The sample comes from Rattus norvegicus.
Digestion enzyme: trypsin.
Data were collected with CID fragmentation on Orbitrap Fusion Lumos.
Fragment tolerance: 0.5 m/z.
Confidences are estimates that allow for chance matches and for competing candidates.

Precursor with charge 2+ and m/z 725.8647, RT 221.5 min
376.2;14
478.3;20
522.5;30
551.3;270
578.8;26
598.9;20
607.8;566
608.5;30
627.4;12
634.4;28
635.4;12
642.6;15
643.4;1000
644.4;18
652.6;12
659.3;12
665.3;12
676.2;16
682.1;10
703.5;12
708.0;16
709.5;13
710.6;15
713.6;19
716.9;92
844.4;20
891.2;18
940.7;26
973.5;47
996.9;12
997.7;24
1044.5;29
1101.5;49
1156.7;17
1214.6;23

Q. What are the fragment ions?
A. b9++ = 551.3, precursor-H2O++ = 716.9, b9 = 1101.5, b7 = 973.5, b8 = 1044.5, b4 = 634.4, b10 = 1214.6, b6 = 844.4, y5 = 478.3, b4 isotope = 635.4

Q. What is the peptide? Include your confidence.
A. (tmt)-SDDSPLEAGLAF
Reliability: 99%

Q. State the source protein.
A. Sarcosine dehydrogenase, mitochondrial (Sardh, Q64380), residues 787 to 798.

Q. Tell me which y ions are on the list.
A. y5.

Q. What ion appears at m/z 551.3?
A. At m/z 551.3 the ion is b9++, which denotes the first 9 residues (SDDSPLEAG), charge 2+.

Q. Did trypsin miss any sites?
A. Zero.